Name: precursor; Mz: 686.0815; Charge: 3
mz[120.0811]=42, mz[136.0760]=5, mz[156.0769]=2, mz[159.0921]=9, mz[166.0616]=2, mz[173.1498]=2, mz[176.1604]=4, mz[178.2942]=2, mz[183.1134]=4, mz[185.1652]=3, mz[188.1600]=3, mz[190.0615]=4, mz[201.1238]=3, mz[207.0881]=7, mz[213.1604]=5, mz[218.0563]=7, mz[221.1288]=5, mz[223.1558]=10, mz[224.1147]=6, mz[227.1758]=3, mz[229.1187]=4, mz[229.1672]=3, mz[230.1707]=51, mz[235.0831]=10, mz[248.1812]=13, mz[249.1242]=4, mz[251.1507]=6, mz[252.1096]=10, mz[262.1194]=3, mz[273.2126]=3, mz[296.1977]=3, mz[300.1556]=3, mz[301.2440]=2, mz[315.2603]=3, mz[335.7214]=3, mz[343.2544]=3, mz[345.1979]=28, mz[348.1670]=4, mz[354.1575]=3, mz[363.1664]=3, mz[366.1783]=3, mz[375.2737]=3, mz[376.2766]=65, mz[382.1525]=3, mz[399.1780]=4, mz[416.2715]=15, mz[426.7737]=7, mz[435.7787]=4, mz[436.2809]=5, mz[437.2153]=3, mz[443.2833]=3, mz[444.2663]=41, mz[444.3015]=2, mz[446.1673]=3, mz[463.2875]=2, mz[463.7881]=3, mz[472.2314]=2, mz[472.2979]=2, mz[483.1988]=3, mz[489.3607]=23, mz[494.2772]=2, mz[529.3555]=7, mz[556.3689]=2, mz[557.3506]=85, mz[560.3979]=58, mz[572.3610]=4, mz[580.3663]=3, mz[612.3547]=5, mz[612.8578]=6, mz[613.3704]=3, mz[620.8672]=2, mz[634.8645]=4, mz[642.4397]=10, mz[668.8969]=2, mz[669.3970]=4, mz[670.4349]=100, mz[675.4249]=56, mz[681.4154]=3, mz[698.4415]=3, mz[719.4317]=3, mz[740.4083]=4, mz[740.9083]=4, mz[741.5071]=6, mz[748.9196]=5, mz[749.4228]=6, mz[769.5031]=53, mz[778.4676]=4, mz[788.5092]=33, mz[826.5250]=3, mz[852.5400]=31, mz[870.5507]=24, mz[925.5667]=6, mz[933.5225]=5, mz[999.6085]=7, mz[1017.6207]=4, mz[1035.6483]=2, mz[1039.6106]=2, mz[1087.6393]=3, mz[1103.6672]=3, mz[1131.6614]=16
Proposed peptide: [+229.1629]-DVLLVTFNHLDAIK[+229.1629]
Assignment confidence: high, 99%
Could also be: none found
Theoretical neutral mass: 2055.2134 Da; Error: +4.5 ppm; From protein: Protein OSCP1 (Oscp1, Q8BHW2); Protein positions: 110-123; Taxon: Mus musculus; Measured neutral mass: 2055.223 Da; Residues whose order the peaks leave open: none
Fragment ions: y1 +K[+229.1629] (376.2766), y2 +I (489.3607), y3 +A (560.3979), y4 +D (675.4249), y5 +L (788.5092), y6 +H (925.5667), y6^2+ (463.2875), y7 +N (1039.6106), b1 +[+229.1629]-D (345.1979), b2 +V (444.2663), b3 +L (557.3506), b4 +L (670.4349), b5 +V (769.5031), b6 +T (870.5507), b7 +F (1017.6207), b8 +N (1131.6614), b9^2+ +H (634.8645), b11^2+ +LD (748.9196), b6-H2O (852.5400), b7-H2O (999.6085), b11-NH3^2+ (740.4083), a2 (416.2715), a3 (529.3555), a4 (642.4397), a5 (741.5071), a8 (1103.6672), internal-VT-H2O (183.1134), internal-VL-CO (185.1652), internal-VT (201.1238), internal-VL (213.1604), internal-TF-CO (221.1288), internal-HL-CO (223.1558), internal-NH-CO (224.1147), internal-LL (227.1758), internal-LD (229.1187), internal-TF (249.1242), internal-HL (251.1507), internal-NH (252.1096), internal-FN (262.1194), internal-LDA (300.1556), internal-TFN (363.1664), internal-HLD (366.1783), internal-FNH (399.1780), internal-HLDA (437.2153), immonium F (120.0811), tag ion (230.1707), b11-NH3^2+ iso1 (740.9083), b11^2+ iso1 (749.4228)
Apparently also in the isolation window: [+229.1629]-TIQFVDWC[+57.0215]PTGFK[+229.1629] (3+, m/z 686.37): b2 (444.3015), b3 (572.3610), y3 (580.3663), y4 (681.4154), b4 (719.4317), y5 (778.4676), b6 (933.5225)

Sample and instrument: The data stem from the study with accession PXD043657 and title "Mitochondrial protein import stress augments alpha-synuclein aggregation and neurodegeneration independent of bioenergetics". Organism: Mus musculus. Mouse model of Parkinson disease expressing A53T alpha-synuclein was compared with the same model carrying a mild mitochondrial protein import clogger (Ant1 mutant). Detergent-insoluble fractions of spinal cord were analysed by TMT proteomics to find co-aggregating mitochondrial proteins. Conditions of this sample: material: spinal cord, Triton X-100 insoluble fraction; extract: 0.5% Triton X-100 insoluble fraction. Enzyme: trypsin. The data come from Orbitrap Fusion Lumos.